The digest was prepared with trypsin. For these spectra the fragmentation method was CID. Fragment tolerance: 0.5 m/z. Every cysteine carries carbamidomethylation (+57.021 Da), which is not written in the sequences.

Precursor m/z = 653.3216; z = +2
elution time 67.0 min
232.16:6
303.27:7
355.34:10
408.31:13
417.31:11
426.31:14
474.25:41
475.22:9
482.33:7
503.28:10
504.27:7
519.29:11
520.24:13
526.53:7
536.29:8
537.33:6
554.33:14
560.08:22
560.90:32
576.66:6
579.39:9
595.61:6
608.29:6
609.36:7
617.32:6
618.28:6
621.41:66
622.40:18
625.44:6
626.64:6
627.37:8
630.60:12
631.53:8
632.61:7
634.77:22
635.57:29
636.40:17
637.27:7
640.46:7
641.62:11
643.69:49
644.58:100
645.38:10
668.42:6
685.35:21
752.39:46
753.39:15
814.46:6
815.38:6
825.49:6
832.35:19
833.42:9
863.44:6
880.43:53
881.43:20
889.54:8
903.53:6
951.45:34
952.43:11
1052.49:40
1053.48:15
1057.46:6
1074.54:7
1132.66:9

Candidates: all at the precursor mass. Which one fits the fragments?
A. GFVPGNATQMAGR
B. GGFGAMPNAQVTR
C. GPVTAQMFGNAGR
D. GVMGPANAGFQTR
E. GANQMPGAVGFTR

(C)

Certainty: 0.99
Annotated peaks: 232.16: y2, 303.27: y3, 355.34: b4, 408.31: b5-H2O, 417.31: y4, 426.31: b5, 474.25: y5, 475.22: y5 isotope, 536.29: b6-H2O, 554.33: b6, 621.41: y6, 622.40: y6 isotope, 644.58: parent-H2O++, 668.42: b7-NH3, 685.35: b7, 752.39: y7, 753.39: y7 isotope, 814.46: b8-H2O, 815.38: b8-NH3, 832.35: b8, 833.42: b8 isotope, 863.44: y8-NH3, 880.43: y8, 881.43: y8 isotope, 889.54: b9, 951.45: y9, 952.43: y9 isotope, 1052.49: y10, 1053.48: y10 isotope, 1057.46: b11-NH3, 1074.54: b11